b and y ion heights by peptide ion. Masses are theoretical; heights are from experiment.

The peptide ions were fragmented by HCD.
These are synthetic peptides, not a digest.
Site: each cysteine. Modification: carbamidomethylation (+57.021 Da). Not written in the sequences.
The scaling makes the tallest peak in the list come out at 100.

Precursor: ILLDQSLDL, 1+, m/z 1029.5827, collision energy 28
```text
227.175; 79% <b2>
247.129; 13% <y2>
340.259; 25% <b3>
360.213; 4% <y3>
447.245; 9% <y4>
455.286; 46% <b4>
575.304; 24% <y5>
583.345; 45% <b5>
670.377; 100% <b6>
690.330; 14% <y6>
783.461; 30% <b7>
803.415; 18% <y7>
898.488; 83% <b8>
916.499; 12% <y8>
```

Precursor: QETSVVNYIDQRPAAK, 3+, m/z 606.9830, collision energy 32
```text
147.113; 16% <y1>
218.150; 7% <y2>
258.108; 14% <b2>
289.187; 1% <y3>
335.703; 28% <y6^2>
359.156; 3% <b3>
386.240; 14% <y4>
393.217; 6% <y7^2>
446.188; 1% <b4>
449.759; 12% <y8^2>
531.291; 26% <y9^2>
542.341; 8% <y5>
545.257; 4% <b5>
588.312; 61% <y10^2>
637.846; 100% <y11^2>
644.325; 1% <b6>
670.399; 53% <y6>
687.380; 32% <y12^2>
730.896; 33% <y13^2>
781.420; 31% <y14^2>
785.426; 69% <y7>
836.918; 5% <b15^2>
845.942; 5% <y15^2>
898.510; 40% <y8>
921.431; 1% <b8>
1061.574; 20% <y9>
1175.617; 20% <y10>
1274.685; 6% <y11>
```

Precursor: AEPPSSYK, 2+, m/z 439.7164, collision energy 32
```text
147.113; 6% <y1>
201.087; 31% <b2>
291.150; 10% <y5^2>
310.176; 4% <y2>
339.676; 100% <y6^2>
397.208; 4% <y3>
484.240; 7% <y4>
581.293; 55% <y5>
678.346; 92% <y6>
```

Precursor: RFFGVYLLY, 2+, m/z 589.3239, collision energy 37
```text
182.081; 30% <y1>
295.165; 18% <y2>
451.245; 1% <b3>
508.267; 7% <b4>
607.335; 45% <b5>
770.398; 100% <b6>
883.482; 62% <b7>
996.567; 9% <b8>
```

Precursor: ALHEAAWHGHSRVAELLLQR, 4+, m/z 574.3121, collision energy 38
```text
175.119; 39% <y1>
185.128; 12% <b2>
226.119; 11% <b4^2>
297.156; 4% <b6^2>
303.178; 5% <y2>
322.187; 18% <b3>
416.262; 13% <y3>
451.230; 7% <b4>
460.269; 6% <y12^3>
487.236; 2% <b9^2>
505.955; 21% <y13^3>
522.267; 9% <b5>
529.346; 13% <y4>
567.981; 6% <y14^3>
591.660; 5% <y15^3>
592.859; 13% <y10^2>
593.304; 13% <b6>
615.339; 10% <y16^3>
642.430; 9% <y5>
658.354; 13% <y17^3>
661.389; 26% <y11^2>
689.899; 100% <y12^2>
704.040; 9% <y18^3>
758.429; 41% <y13^2>
842.509; 6% <y7>
851.468; 12% <y14^2>
886.987; 6% <y15^2>
922.506; 16% <y16^2>
941.578; 4% <y8>
987.027; 8% <y17^2>
```

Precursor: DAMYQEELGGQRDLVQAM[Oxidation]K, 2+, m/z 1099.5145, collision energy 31
```text
147.113; 19% <y1>
187.071; 23% <b2>
294.148; 75% <y2>
318.112; 89% <b3>
365.185; 67% <y3>
481.175; 39% <b4>
493.244; 56% <y4>
592.312; 27% <y5>
609.234; 16% <b5>
705.396; 16% <y6>
738.276; 28% <b6>
747.320; 19% <b13^2>
795.401; 20% <y14^2>
803.862; 17% <b14^2>
859.431; 17% <y15^2>
867.319; 35% <b7>
940.962; 33% <y16^2>
952.944; 24% <b17^2>
980.403; 19% <b8>
1006.482; 18% <y17^2>
1042.001; 68% <y18^2>
1161.604; 14% <y10>
1218.626; 55% <y11>
1331.710; 42% <y12>
1378.606; 26% <b12>
1460.753; 33% <y13>
1493.633; 52% <b13>
1589.795; 33% <y14>
1606.717; 30% <b14>
1705.785; 100% <b15>
1717.854; 26% <y15>
1833.844; 62% <b16>
1904.881; 16% <b17>
```

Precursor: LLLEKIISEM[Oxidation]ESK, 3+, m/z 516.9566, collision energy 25
```text
147.113; 1% <y1>
227.175; 18% <b2>
234.145; 2% <y2>
340.259; 1% <b3>
355.744; 1% <b6^2>
363.187; 1% <y3>
363.652; 1% <y6^2>
412.286; 1% <b7^2>
420.194; 1% <y7^2>
469.302; 1% <b4>
510.223; 1% <y4>
540.784; 8% <y9^2>
597.397; 3% <b5>
605.305; 10% <y10^2>
639.265; 2% <y5>
658.363; 1% <b11^2>
661.847; 100% <y11^2>
710.481; 4% <b6>
718.389; 24% <y12^2>
726.297; 11% <y6>
823.565; 1% <b7>
839.382; 8% <y7>
952.466; 4% <y8>
1080.561; 1% <y9>
1209.603; 1% <y10>
```

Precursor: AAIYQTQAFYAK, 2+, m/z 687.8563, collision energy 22
```text
143.081; 11% <b2>
147.113; 18% <y1>
218.150; 42% <y2>
256.166; 88% <b3>
381.213; 47% <y3>
419.229; 26% <b4>
478.745; 7% <y8^2>
528.282; 24% <y4>
547.287; 22% <b5>
560.277; 69% <y9^2>
599.319; 29% <y5>
616.819; 55% <y10^2>
648.335; 11% <b6>
652.338; 6% <y11^2>
727.377; 28% <y6>
776.394; 7% <b7>
828.425; 91% <y7>
847.431; 10% <b8>
956.484; 77% <y8>
994.499; 15% <b9>
1119.547; 100% <y9>
1157.563; 12% <b10>
1228.600; 6% <b11>
1232.631; 10% <y10>
```

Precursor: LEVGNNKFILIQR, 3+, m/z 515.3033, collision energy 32
```text
175.119; 13% <y1>
243.134; 63% <b2>
265.176; 1% <y4^2>
303.178; 20% <y2>
342.202; 2% <b3>
416.262; 31% <y3>
459.300; 3% <y7^2>
513.267; 6% <b5>
516.322; 6% <y8^2>
529.346; 66% <y4>
564.824; 4% <b10^2>
573.343; 7% <y9^2>
601.854; 48% <y10^2>
627.310; 2% <b6>
642.430; 55% <y5>
651.388; 100% <y11^2>
715.909; 35% <y12^2>
755.405; 4% <b7>
789.498; 76% <y6>
902.473; 10% <b8>
917.593; 13% <y7>
1015.557; 4% <b9>
1031.636; 6% <y8>
1128.641; 3% <b10>
1145.679; 2% <y9>
1202.700; 4% <y10>
```

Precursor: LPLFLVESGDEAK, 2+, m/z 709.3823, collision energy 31
```text
147.113; 37% <y1>
211.144; 100% <b2>
218.150; 13% <y2>
324.228; 25% <b3>
368.161; 24% <y7^2>
471.297; 45% <b4>
519.241; 8% <y5>
584.381; 16% <b5>
606.273; 28% <y6>
652.840; 66% <y12^2>
683.449; 8% <b6>
735.316; 39% <y7>
834.384; 70% <y8>
947.468; 67% <y9>
1094.536; 59% <y10>
1207.620; 26% <y11>
1304.673; 12% <y12>
```

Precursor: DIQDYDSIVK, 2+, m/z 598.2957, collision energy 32
```text
147.113; 35% <y1>
229.118; 45% <b2>
246.181; 38% <y2>
357.177; 9% <b3>
359.265; 10% <y3>
362.697; 8% <y6^2>
446.297; 43% <y4>
472.204; 6% <b4>
484.240; 9% <y8^2>
540.782; 1% <y9^2>
561.324; 37% <y5>
635.267; 1% <b5>
724.388; 55% <y6>
839.415; 100% <y7>
967.473; 89% <y8>
```

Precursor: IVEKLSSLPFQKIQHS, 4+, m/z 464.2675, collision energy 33
```text
106.050; 6% <y1>
213.160; 20% <b2>
242.629; 2% <y4^2>
243.109; 51% <y2>
306.677; 4% <y5^2>
328.847; 11% <y8^3>
342.202; 3% <b3>
370.706; 3% <y6^2>
371.167; 13% <y3>
444.240; 14% <y7^2>
470.297; 14% <b4>
484.251; 42% <y4>
492.767; 100% <y8^2>
504.956; 12% <y13^3>
547.970; 3% <y14^3>
549.309; 8% <y9^2>
580.993; 9% <y15^3>
583.381; 4% <b5>
592.825; 6% <y10^2>
612.346; 26% <y5>
636.341; 20% <y11^2>
670.413; 1% <b6>
685.906; 1% <b12^2>
692.883; 14% <y12^2>
740.405; 16% <y6>
756.930; 8% <y13^2>
757.445; 19% <b7>
821.452; 2% <y14^2>
870.529; 2% <b8>
887.473; 13% <y7>
984.526; 31% <y8>
1097.610; 1% <y9>
1184.642; 1% <y10>
1384.758; 1% <y12>
```